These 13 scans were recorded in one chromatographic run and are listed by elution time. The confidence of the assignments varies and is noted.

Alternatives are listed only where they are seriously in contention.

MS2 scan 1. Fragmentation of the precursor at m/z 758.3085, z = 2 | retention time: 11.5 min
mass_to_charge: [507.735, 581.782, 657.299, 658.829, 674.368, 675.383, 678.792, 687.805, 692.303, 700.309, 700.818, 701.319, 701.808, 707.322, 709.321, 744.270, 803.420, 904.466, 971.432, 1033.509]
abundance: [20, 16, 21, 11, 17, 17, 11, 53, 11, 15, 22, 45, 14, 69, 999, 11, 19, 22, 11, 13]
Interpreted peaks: parent-H3PO4++ (709.321); y8 (904.466); y7 (803.420); y10++ (581.782); y9 (1033.509); b9-H3PO4 (971.432); b7-H3PO4 (744.270)
Plausible peptides:
1. AS[+79.9663]DEETEKVEGNK	very likely, 95%
Modifications: phosphorylation on S2
Species: Homo sapiens

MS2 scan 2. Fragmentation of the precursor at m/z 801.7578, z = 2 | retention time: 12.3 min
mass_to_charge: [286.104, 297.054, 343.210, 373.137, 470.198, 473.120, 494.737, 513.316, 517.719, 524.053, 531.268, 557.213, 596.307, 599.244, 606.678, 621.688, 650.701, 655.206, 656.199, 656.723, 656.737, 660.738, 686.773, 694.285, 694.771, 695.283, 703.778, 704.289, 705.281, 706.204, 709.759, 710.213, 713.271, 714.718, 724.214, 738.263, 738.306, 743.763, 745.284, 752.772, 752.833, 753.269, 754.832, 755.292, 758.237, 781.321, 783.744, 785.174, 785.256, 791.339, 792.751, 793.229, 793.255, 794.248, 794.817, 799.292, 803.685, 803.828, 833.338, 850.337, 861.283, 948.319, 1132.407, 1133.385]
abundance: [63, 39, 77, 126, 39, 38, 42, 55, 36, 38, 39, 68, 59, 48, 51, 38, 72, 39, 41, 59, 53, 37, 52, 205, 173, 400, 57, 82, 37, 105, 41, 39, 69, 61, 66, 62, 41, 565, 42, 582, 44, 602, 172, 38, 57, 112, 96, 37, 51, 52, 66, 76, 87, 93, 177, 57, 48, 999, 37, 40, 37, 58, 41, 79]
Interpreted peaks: parent-H3PO4++ isotope (753.269); parent-H3PO4++ (752.772); y6 (694.285); b4-H3PO4 (373.137); y7 (781.321); y12-NH3++ (706.204); parent-NH3++ (793.255); y3 (343.210); b6-H3PO4 (557.213); parent-H2O++ (792.751); b7-H3PO4 (724.214); b3-H2O (286.104); y12++ (714.718); y6-H3PO4 (596.307); y8 (948.319); y13++ (758.237); y10 (1132.407); y8-H3PO4 (850.337); b6 (655.206); y10-H3PO4++ (517.719)
Plausible peptides:
1. SSES[+79.9663]PSS[+79.9663]SPSS[+79.9663]PAR	long shot, 35%
2. SSES[+79.9663]PSSS[+79.9663]PSS[+79.9663]PAR	long shot, 25%
3. SSES[+79.9663]PSS[+79.9663]SPS[+79.9663]SPAR	long shot, 10%
4. SSES[+79.9663]PSSS[+79.9663]PS[+79.9663]SPAR	long shot, 5%
Same sequence; the site is what is uncertain.

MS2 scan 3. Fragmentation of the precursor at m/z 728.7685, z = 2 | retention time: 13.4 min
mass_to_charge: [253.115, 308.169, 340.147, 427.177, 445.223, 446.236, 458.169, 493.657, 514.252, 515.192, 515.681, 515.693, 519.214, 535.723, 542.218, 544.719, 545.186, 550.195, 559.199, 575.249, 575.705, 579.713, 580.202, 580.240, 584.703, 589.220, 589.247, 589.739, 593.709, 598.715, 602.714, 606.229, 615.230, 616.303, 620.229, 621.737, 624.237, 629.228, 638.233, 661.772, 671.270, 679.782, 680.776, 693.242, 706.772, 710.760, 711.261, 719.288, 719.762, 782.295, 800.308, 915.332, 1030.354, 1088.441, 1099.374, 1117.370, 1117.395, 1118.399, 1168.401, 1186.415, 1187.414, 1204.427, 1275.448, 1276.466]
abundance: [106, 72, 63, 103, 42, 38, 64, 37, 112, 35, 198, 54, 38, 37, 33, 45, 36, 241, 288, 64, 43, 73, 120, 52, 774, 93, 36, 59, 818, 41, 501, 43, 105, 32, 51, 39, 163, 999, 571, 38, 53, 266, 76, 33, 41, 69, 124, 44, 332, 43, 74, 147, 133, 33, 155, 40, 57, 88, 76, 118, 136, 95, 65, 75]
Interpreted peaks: b12-H2O++ (629.228); b11-H2O++ (593.709); b12++ (638.233); b11++ (602.714); parent-H2O++ (719.762); b10++ (559.199); parent-H3PO4++ (679.782); b10-H2O++ (550.195); b9++ (515.681); b10-H2O (1099.374); b8 (915.332); b11-H2O isotope (1187.414); b9 (1030.354); b11-H2O (1186.415); b5-H3PO4 (514.252); y2 (253.115); y4 (427.177); b11 (1204.427); b7 (800.308); b3 (308.169); b12 (1275.448); b8++ (458.169); y3 (340.147); b10 (1117.395); b7-H2O (782.295); b4 (445.223); b12-H3PO4++ (589.247); y5 (542.218)
Plausible peptides:
1. IGHHS[+79.9663]TSDDSSAY	very likely, 85%
2. IGHHST[+79.9663]SDDSSAY	long shot, 5%
3. IGHHSTS[+79.9663]DDSSAY	long shot, 5%
Same sequence; the site is what is uncertain.
Modifications: phosphorylation on S5
Species: Homo sapiens

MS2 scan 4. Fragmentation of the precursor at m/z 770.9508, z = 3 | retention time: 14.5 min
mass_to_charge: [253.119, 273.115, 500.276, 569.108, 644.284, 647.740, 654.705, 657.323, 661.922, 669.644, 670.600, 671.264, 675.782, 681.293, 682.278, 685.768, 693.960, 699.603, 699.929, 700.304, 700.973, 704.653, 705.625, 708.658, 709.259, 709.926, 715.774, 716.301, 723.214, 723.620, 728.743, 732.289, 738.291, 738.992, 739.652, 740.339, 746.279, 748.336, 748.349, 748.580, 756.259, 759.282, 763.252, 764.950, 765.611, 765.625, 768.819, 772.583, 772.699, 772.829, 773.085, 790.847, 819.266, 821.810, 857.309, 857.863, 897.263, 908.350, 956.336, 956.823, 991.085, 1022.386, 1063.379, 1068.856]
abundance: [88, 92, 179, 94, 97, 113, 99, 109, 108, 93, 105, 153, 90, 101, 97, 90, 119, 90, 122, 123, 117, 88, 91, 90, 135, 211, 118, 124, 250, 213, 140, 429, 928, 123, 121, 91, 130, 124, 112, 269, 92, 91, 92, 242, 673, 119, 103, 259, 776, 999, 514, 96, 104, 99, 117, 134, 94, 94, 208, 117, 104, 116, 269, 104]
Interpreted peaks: y13-H3PO4++ (772.829); parent-H3PO4+++ (738.291); y17++ (1063.379); parent-H2O+++ (764.950); y4 (500.276); b12++ (728.743); y11++ (715.774); b15-H3PO4++ (857.309); b18++ (1068.856); y13++ (821.810); b15-H2O++ (897.263); b3 (273.115)
Plausible peptides:
1. GQSQTS[+79.9663]PDHRS[+79.9663]DTSS[+79.9663]PEVR	long shot, 30%
2. GQSQTS[+79.9663]PDHRS[+79.9663]DTS[+79.9663]SPEVR	long shot, 5%
3. GQSQTS[+79.9663]PDHRSDTS[+79.9663]S[+79.9663]PEVR	long shot, 5%
Same sequence; the site is what is uncertain.

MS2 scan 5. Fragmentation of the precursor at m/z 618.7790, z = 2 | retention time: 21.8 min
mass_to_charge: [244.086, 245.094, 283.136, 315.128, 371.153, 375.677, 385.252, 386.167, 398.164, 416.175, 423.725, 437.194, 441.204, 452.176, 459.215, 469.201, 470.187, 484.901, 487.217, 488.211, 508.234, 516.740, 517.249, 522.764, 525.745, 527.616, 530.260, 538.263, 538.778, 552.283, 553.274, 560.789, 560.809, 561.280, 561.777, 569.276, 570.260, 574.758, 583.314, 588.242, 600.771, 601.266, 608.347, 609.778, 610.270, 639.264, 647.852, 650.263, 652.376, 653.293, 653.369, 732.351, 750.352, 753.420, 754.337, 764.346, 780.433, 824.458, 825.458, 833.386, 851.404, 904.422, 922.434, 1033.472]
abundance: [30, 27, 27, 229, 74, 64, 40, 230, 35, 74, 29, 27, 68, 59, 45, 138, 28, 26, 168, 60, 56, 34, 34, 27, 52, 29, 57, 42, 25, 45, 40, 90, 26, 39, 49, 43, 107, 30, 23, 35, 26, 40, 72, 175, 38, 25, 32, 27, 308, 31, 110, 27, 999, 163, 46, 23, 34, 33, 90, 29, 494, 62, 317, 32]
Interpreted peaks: y6 (750.352); y7 (851.404); y8 (922.434); y6-H3PO4 (652.376); b4 (386.167); b3 (315.128); parent-H2O++ (609.778); b5 (487.217); y7-H3PO4 (753.420); b5-H2O (469.201); internal-DQAT (416.175); y6++ (375.677); y8-H2O (904.422); y9++ (525.745); b8-H3PO4 (754.337); a5 (459.215); y3 (385.252); parent-NH3++ (610.270); y9-NH3++ (517.249); y9-H2O++ (516.740); y8-H3PO4 (824.458); y9-NH3 (1033.472); y5 (653.293); y10-NH3++ (574.758); y7-H2O (833.386); b5-NH3 (470.187); y6-H2O (732.351)
Plausible peptides:
1. ADQATPTS[+79.9663]PIR	very likely, 90%
2. ADQATPT[+79.9663]SPIR	long shot, 5%
Same sequence; the site is what is uncertain.
Modifications: phosphorylation on S8
Species: Homo sapiens

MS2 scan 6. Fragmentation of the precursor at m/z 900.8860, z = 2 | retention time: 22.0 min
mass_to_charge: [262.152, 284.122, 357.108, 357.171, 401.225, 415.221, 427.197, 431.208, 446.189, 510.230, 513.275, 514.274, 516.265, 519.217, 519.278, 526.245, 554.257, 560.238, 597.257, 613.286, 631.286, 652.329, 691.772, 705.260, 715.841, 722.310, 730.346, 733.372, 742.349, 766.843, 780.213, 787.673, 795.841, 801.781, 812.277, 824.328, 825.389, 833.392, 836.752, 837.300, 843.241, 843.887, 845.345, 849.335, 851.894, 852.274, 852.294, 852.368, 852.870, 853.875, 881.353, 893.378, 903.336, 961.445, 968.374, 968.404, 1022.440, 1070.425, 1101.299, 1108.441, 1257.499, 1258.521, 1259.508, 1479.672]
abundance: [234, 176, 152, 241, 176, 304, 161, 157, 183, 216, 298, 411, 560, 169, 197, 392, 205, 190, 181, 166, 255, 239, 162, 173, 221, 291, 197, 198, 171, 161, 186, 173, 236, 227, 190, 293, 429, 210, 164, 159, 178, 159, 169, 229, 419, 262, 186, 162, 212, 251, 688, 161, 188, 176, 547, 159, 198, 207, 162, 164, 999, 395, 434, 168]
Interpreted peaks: y13 (1257.499); y9 (881.353); y10 (968.374); parent-H3PO4++ (851.894); b5-H2O (526.245); y5 (513.275); y8 (824.328); y15++ (722.310); b6 (631.286); y2 (262.152); b8 (833.392); b6-H2O (613.286)
Plausible peptides:
1. LEDSVSTTSGGSS[+79.9663]PGPSR	likely, 70%
2. LEDSVSTTSGGS[+79.9663]SPGPSR	long shot, 10%
Same sequence; the site is what is uncertain.

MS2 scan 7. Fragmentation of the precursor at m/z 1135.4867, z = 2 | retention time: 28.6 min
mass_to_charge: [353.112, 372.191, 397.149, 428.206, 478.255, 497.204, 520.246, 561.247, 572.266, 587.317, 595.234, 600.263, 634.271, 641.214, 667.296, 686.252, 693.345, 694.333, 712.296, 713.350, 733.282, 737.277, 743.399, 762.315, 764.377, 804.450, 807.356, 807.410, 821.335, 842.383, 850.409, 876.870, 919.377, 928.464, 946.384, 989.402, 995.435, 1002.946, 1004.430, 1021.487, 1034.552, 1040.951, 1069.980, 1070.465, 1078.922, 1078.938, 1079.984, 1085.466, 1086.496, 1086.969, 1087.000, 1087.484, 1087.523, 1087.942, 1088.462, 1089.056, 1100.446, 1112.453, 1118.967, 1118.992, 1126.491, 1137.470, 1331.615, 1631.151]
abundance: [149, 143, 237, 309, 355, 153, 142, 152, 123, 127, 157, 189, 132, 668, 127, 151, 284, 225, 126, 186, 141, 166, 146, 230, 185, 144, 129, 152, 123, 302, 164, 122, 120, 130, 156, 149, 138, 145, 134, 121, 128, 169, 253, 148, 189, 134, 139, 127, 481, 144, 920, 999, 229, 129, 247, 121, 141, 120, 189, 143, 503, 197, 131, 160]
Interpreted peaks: parent-H3PO4++ isotope (1087.000); b5 (641.214); parent-H2O++ (1126.491); parent-H3PO4++ (1086.496); y4 (478.255); b4-H3PO4 (428.206); b8-H3PO4 (842.383); y6 (693.345); b3 (397.149); b6-H3PO4 (600.263); b7-H3PO4 (713.350); y7 (764.377)
Plausible peptides:
1. TKS[+79.9663]EN[+0.9840]GLEFTSSGSANTETTK	toss-up, 60%

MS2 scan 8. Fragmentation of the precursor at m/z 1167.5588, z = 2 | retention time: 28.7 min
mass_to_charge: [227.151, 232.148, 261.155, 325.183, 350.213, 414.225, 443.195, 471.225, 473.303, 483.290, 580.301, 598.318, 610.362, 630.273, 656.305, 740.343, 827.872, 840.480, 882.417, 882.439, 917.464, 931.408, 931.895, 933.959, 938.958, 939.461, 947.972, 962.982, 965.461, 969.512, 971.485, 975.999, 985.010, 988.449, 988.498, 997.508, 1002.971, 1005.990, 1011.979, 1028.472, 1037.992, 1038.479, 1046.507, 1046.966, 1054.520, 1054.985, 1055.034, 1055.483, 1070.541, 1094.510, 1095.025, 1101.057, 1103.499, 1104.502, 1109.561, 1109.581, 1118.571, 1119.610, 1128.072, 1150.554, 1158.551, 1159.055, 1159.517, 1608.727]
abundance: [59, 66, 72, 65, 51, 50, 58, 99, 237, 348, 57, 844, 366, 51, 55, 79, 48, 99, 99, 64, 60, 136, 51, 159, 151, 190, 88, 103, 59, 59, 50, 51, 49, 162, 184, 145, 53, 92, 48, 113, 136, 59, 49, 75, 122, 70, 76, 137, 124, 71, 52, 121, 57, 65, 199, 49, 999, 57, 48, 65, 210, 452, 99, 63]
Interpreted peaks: parent-H3PO4++ (1118.571); b6 (598.318); parent-NH3++ (1159.055); y5 (610.362); b5 (483.290); y4 (473.303); parent-H2O++ (1158.551); b18-H3PO4++ isotope (939.461); b19-H3PO4++ (988.498); y17-H3PO4++ (933.959); b18-H3PO4++ (938.958); y19++ isotope (1055.483); b17++ (931.408); y20-H3PO4++ (1054.520); b19-H2O++ (1028.472); b17-H3PO4++ (882.417); y7 (840.480); y19-H3PO4++ (1005.990); y12++ (740.343); y2 (261.155); b20++ (1094.510); y19++ (1054.985); y8 (969.512); b6-H2O (580.301); y20++ (1103.499); y18-NH3++ (1002.971)
Plausible peptides:
1. KPSGLN[+0.9840]GEAS[+79.9663]KSQEMVHLVNK	likely, 80%

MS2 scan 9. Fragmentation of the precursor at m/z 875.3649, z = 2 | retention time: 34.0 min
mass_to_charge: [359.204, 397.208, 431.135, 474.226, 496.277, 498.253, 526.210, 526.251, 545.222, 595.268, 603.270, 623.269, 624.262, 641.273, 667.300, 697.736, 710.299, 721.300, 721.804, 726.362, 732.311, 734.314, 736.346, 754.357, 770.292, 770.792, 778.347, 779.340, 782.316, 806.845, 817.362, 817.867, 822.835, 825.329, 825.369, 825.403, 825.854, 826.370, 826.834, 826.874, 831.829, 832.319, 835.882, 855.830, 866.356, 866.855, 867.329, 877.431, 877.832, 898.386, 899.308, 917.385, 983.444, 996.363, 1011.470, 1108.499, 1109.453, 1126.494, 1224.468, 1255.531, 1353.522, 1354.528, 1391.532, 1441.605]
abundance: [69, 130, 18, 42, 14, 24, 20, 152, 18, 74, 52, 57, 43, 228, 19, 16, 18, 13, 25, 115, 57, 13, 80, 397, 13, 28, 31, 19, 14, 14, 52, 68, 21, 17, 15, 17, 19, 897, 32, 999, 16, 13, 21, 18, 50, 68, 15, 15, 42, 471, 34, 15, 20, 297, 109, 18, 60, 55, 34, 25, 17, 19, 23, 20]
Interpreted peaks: parent-H3PO4++ isotope (826.874); parent-H3PO4++ (826.370); y8-H3PO4 (898.386); b7 (754.357); y8 (996.363); b6 (641.273); b5 (526.251); b4 (397.208); a7 (726.362); y9-H3PO4 (1011.470); b7-H2O (736.346); y3 (359.204); parent-NH3++ (866.855); y9 (1109.453); y6 (732.311); b6-H2O (623.269); y10-H3PO4 (1126.494); y5 (603.270); parent-H2O++ (866.356); y4 (474.226); y10 (1224.468); y7 (899.308); y14++ (826.834); y11-H3PO4 (1255.531); a5 (498.253); b12 (1391.532); y13-H3PO4 (1441.605); y11 isotope (1354.528); y11 (1353.522); y13-H3PO4++ (721.300); y13++ (770.292)
Plausible peptides:
1. PLGEEDLPS[+79.9663]EEDSPR	near certain, 99%
Modifications: phosphorylation on S9
Species: Homo sapiens

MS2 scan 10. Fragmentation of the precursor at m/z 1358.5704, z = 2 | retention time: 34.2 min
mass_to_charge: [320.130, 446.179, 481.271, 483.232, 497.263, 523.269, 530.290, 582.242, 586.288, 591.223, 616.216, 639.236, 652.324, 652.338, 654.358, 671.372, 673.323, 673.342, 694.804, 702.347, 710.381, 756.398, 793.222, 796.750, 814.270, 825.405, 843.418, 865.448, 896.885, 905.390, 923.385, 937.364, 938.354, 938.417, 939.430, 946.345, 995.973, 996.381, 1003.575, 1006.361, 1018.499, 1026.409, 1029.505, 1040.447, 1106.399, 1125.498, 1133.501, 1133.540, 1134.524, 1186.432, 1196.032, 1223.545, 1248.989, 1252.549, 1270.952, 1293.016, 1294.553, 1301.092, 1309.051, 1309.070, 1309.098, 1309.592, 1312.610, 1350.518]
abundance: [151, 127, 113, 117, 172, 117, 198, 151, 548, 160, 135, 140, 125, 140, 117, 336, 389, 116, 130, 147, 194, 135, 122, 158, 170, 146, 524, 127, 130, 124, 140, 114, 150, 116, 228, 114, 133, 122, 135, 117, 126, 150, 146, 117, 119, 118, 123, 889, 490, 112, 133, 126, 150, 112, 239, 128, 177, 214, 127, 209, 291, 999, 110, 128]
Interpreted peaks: y10 (1133.540); y5 (586.288); b10 (843.418); y6 (673.323); b8 (671.372); y8 (939.430); parent-H3PO4++ (1309.070); b9-H2O (710.381); b10-H2O (825.405); y13-H3PO4++ (694.804)
Plausible peptides:
1. ATGSAGLLGDPEC[+57.0215]EGS[+79.9663]PPEHSPEQGR picked at isotope +1	toss-up, 50%
2. ATGS[+79.9663]AGLLGDPEC[+57.0215]EGSPPEHSPEQGR picked at isotope +1	long shot, 25%
3. AT[+79.9663]GSAGLLGDPEC[+57.0215]EGSPPEHSPEQGR picked at isotope +1	long shot, 10%
Same sequence; the site is what is uncertain.
Species: Homo sapiens

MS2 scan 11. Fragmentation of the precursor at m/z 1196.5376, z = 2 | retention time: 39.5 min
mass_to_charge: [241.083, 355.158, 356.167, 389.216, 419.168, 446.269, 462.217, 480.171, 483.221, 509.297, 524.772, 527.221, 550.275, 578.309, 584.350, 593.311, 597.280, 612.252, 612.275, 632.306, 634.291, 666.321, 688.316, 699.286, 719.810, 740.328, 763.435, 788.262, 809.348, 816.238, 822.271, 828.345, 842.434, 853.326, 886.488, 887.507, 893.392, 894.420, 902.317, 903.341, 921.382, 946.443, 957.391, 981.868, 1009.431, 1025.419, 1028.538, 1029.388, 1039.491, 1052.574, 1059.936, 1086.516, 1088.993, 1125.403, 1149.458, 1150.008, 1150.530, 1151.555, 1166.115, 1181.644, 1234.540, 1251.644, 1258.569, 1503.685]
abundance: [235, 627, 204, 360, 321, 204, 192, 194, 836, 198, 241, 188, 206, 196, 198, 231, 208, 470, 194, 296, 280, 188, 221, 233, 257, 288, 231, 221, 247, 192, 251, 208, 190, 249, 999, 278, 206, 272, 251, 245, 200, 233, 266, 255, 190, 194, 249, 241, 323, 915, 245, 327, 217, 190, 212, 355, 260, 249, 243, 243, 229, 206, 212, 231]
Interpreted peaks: y8 (886.488); y10-H3PO4 (1052.574); internal-PEQ (355.158); internal-PEQQE (612.252); y21-H3PO4++ (1039.491); y10 (1150.530); b6 (699.286); b7 (828.345); y13-H3PO4 (1251.644); y4 (446.269); b10-H2O (1025.419); y13-H2O++ (666.321)
Plausible peptides:
1. SEPEQQEGASAGAPS[+79.9663]PTLELASR	likely, 75%

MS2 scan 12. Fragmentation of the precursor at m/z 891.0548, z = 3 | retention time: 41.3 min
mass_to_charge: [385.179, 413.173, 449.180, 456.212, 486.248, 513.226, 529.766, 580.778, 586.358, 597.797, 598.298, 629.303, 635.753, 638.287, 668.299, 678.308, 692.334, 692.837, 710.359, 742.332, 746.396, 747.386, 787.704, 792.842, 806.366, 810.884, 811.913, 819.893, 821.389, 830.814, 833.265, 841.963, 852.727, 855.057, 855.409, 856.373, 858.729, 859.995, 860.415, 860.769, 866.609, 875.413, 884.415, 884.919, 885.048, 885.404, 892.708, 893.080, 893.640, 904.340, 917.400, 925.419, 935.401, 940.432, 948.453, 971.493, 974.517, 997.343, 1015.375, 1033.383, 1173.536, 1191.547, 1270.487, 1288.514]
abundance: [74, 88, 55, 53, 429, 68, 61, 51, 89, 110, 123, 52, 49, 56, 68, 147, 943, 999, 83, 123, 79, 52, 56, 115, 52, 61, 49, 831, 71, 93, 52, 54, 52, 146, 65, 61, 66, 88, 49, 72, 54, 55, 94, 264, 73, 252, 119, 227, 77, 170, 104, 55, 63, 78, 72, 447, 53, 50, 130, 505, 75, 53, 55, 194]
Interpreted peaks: y16++ isotope (692.837); y16++ (692.334); y19++ (819.893); b10 (1033.383); y10 (971.493); y10++ (486.248); b13 (1288.514); b9 (904.340); b7-H3PO4 (678.308); b10-H2O (1015.375); y20++ (884.415); y6 (586.358); internal-PGGGGS (413.173); parent-H2O+++ (885.048); y22++ (948.453); b10-H3PO4 (935.401); y11++ (529.766); y19-H2O++ (810.884); y20-H2O++ (875.413); b13-H2O (1270.487); b9-H3PO4 (806.366)
Plausible peptides:
1. SISSS[+79.9663]SFGAEPSAPGGGGSPGAC[+57.0215]PALGTK	long shot, 20%
2. SISSSS[+79.9663]FGAEPSAPGGGGSPGAC[+57.0215]PALGTK	long shot, 20%
3. SISS[+79.9663]SSFGAEPSAPGGGGSPGAC[+57.0215]PALGTK	long shot, 15%
4. S[+79.9663]ISSSSFGAEPSAPGGGGSPGAC[+57.0215]PALGTK	long shot, 15%
Same sequence; the site is what is uncertain.

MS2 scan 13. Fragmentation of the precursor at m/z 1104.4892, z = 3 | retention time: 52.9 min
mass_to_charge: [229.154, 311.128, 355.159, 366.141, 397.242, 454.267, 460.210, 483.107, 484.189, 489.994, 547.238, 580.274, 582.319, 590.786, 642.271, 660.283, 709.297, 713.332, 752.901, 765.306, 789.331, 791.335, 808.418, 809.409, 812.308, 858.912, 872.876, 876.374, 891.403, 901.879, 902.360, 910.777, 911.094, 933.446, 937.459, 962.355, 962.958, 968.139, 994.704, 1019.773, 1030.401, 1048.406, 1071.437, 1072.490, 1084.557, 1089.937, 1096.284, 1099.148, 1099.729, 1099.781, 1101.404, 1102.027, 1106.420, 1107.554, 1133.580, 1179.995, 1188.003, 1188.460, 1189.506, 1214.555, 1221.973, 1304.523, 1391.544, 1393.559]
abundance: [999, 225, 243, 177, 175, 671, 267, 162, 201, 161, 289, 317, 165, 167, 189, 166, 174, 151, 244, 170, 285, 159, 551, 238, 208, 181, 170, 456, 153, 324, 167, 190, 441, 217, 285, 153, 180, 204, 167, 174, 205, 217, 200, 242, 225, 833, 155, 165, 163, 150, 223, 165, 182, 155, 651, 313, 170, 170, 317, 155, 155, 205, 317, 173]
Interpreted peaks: y2 (229.154); y5 (454.267); y11 (1133.580); y8 (808.418); internal-PEQGPA (580.274); b13 (1391.544); b7 (789.331); y9 (937.459); internal-PEQ (355.159); b10 (1048.406); b10-H2O (1030.401); b12 (1304.523); b6-H2O (642.271); y4 (397.242); b6 (660.283); y6 (582.319)
Plausible peptides:
1. SEELSNEGDSQQSPGQQS[+79.9663]PLPVEPEQGPAPL	very likely, 85%
Modifications: phosphorylation on S18
Species: Homo sapiens

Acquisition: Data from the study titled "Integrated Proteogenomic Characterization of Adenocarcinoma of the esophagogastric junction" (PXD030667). The sample is from Homo sapiens. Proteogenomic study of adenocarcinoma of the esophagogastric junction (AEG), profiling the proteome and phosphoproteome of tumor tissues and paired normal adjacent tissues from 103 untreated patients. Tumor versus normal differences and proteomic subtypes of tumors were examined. Proteolysis: trypsin. MS used: autoflex.